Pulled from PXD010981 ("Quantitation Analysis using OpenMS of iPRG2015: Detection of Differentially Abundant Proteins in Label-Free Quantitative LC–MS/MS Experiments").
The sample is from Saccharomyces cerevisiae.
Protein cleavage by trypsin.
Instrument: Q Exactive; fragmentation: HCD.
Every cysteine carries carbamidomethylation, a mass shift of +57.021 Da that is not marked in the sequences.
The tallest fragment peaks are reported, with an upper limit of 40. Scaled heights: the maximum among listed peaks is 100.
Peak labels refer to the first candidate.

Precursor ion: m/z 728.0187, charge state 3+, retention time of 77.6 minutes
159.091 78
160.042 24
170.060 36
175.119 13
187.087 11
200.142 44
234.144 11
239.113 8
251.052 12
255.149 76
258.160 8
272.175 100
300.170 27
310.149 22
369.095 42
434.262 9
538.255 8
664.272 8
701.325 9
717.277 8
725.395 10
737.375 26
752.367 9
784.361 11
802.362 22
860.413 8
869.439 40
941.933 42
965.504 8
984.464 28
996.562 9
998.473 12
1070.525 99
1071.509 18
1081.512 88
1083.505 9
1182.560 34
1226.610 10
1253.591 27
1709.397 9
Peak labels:
159.091 immonium W
234.144 y2
239.113 internal TH
272.175 a2
300.170 b2
310.149 internal THA
434.262 y4
725.395 y6
860.413 y16++
869.439 y8
941.933 y17++
984.464 y9
998.473 y18++
1081.512 y10
1083.505 b9-H2O
1182.560 y11
1253.591 y12
Likeliest peptide: WLYDITHATPDGSYQSLSK
Posterior probability: 99%
Elemental formula: C99H144N24O32 | Monoisotopic mass: 2181.0378 Da | Precursor error: -1.6 ppm | Share of listed intensity explained: 52% | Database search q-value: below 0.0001 | Protein: 1,4-alpha-glucan-branching enzyme (GLC3, P32775) | Location: 35-53 | Protein's organism: Saccharomyces cerevisiae | Residues the ladder does not order: D4-H7, G12-S13, Y14-Q15, S16-L17, S18-K19